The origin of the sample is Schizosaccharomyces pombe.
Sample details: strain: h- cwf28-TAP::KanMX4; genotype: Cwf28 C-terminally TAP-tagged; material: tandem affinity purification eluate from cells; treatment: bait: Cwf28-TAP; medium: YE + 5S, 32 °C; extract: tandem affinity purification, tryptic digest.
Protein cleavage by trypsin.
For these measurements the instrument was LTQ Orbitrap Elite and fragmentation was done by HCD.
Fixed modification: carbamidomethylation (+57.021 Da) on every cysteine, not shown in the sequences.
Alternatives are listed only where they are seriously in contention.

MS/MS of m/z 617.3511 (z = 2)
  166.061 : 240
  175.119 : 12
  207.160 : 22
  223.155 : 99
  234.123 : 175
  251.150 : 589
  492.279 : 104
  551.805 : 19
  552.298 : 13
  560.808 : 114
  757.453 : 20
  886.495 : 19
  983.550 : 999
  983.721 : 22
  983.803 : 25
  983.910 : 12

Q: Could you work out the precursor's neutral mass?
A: That works out to 1232.688 Da: (m/z − 1.00728) × 2.

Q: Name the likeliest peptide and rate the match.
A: {"IHPEQVELLR": 0.99}

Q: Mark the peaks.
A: 175.12 (y1), 223.16 (a2), 251.15 (b2), 492.28 (y8++), 551.81 (y9-H2O++), 552.30 (y9-NH3++), 560.81 (y9++), 757.45 (y6), 886.50 (y7), 983.55 (y8)

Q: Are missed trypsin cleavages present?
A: Missed cleavages: none.

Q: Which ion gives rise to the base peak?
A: Ion y8 is the peak at m/z 983.550: the last 8 residues (PEQVELLR), charge 1+.

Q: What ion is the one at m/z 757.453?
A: Peak m/z 757.453 -> y6: the last 6 residues (QVELLR), charge 1+.

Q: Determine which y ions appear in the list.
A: y1, y6, y7, y8 and y9.